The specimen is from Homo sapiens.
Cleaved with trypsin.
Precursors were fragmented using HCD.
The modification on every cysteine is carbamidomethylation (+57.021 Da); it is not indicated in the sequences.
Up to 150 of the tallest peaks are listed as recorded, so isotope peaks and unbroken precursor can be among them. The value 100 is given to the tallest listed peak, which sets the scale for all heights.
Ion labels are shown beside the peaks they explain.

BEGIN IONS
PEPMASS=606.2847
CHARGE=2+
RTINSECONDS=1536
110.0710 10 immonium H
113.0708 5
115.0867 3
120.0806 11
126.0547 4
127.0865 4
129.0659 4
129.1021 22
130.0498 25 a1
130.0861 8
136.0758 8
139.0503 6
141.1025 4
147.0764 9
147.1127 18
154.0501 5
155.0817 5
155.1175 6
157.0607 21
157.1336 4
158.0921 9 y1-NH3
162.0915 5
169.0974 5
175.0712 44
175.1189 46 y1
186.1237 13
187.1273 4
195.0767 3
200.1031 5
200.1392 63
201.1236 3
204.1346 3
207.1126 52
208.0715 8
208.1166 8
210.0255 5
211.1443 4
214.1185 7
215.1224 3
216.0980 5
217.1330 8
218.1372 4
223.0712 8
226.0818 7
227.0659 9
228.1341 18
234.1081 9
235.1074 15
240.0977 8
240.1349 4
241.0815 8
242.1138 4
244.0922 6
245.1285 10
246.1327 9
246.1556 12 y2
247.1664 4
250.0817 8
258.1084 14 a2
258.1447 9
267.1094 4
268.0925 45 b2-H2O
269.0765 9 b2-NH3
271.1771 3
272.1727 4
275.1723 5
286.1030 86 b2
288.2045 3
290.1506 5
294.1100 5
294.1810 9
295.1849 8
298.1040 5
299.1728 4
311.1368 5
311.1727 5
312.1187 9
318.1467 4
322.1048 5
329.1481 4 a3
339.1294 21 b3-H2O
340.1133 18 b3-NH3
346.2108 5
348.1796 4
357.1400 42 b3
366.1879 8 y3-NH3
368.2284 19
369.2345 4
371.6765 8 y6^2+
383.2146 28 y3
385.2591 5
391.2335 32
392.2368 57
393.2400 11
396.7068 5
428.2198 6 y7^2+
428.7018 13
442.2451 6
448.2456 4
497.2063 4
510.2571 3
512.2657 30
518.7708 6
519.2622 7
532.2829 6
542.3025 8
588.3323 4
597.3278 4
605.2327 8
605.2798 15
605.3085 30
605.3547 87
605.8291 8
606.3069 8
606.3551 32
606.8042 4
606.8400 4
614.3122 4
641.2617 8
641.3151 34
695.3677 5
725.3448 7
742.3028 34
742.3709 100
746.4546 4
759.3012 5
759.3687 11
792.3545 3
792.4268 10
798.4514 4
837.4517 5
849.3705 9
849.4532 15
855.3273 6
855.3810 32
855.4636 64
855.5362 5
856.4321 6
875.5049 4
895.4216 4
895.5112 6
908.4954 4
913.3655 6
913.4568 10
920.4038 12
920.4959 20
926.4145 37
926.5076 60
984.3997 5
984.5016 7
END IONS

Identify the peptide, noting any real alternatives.
[+42.0106]-DQALTEEHAR - confident

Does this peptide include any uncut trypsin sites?
None present.